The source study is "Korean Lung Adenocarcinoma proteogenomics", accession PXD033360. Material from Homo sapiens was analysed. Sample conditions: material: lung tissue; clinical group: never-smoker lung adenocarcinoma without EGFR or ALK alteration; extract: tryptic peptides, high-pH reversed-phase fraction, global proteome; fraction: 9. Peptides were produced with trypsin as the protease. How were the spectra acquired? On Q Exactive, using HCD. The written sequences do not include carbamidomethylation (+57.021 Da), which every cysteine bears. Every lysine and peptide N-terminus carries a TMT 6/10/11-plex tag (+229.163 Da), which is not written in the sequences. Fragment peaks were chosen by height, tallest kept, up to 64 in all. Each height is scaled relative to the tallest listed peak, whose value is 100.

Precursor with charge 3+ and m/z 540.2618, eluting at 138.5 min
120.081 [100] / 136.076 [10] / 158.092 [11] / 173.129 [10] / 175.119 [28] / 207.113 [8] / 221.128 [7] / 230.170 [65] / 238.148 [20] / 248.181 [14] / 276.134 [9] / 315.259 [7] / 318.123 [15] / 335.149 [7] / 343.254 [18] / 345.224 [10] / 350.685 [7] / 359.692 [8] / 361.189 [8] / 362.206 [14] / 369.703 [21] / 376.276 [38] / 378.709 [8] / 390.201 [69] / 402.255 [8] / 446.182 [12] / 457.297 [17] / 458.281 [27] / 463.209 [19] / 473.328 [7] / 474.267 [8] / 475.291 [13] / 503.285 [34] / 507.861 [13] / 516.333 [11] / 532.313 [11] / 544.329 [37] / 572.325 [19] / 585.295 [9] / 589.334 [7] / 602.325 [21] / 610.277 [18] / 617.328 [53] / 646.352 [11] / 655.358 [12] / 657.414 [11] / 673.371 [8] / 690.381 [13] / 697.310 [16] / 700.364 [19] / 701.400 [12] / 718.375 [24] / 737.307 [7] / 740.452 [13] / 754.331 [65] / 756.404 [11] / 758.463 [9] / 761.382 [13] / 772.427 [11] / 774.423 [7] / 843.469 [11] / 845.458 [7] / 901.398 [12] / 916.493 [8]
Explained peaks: 175.12 = y1 +R | 335.15 = y2 +C | 463.21 = y3 +Q | 610.28 = y4 +F | 697.31 = y5 +S | 754.33 = y6 +G | 901.40 = y7 +F | 390.20 = b1 +C | 503.29 = b2 +I | 617.33 = b3 +N | 718.38 = b4 +T | 158.09 = y1-NH3 | 318.12 = y2-NH3 | 446.18 = y3-NH3 | 737.31 = y6-NH3 | 700.36 = b4-H2O | 362.21 = a1 | 475.29 = a2 | 589.33 = a3 | 690.38 = a4 | 276.13 = int. FQ | 120.08 = Imm-F | 230.17 = intact tag
Call: CINTFGSFQCR
Posterior probability: 0.99
Other possibilities: none
PTMs: only the fixed ones | Elemental formula: C66[13C]4H108N19[15N]O20S2 | Monoisotopic mass: 1617.7595 Da | Error: +2.5 ppm | Explained intensity: 54% | Cleavages seen: 10 of 10 | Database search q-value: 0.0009 | Source protein: Fibrillin-1 (FBN1, P35555) | Protein positions: 1622-1632 | Residues whose order the peaks leave open: none